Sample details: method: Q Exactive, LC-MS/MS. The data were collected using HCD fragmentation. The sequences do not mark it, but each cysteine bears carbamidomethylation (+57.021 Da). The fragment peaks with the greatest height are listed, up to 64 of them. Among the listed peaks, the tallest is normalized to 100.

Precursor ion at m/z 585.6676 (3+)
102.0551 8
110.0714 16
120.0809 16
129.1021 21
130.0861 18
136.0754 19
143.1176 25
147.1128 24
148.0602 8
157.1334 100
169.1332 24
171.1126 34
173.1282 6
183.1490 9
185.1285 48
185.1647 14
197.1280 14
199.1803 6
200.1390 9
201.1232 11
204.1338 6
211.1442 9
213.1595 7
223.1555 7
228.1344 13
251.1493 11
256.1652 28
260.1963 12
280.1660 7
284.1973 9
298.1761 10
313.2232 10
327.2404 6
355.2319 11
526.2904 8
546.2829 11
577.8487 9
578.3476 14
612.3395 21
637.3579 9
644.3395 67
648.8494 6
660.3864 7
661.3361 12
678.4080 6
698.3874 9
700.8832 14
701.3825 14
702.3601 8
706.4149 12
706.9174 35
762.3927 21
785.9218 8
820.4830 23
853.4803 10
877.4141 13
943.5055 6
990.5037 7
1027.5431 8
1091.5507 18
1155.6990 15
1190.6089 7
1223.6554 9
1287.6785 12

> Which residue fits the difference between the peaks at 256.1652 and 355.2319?
The gap equals 99.0667 and corresponds to valine (V), which has a residue mass of 99.0684.

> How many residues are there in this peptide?
It contains 16 residues.

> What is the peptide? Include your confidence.
AIAVLPVTLDTPM(ox)NRK
How sure: near certain, 99%

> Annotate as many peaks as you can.
a2 at 157.1334, y11^2 at 644.3395, b2 at 185.1285, AV internal at 171.1126, b3 at 256.1652, AV-CO internal at 143.1176, PV-CO internal at 169.1332, y1 at 147.1128, y1-H2O at 129.1021, y6 at 762.3927, y11-CH4SO^2 at 612.3395, y9 at 1091.5507, y1-NH3 at 130.0861, PV internal at 197.1280, y12^2 iso1 at 701.3825, VL-CO internal at 185.1647, y12^2 at 700.8832, y7 at 877.4141, y5 at 661.3361, y11 at 1287.6785, y9^2 at 546.2829, VT internal at 201.1232, b4 at 355.2319, PVT internal at 298.1761, LP-CO internal at 183.1490, IAV internal at 284.1973, LP internal at 211.1442, y14^2 at 785.9218, PVTLD internal at 526.2904, y10 at 1190.6089, PVT-H2O internal at 280.1660, y8 at 990.5037, VL internal at 213.1595, VT-CO internal at 173.1282, a4 at 327.2404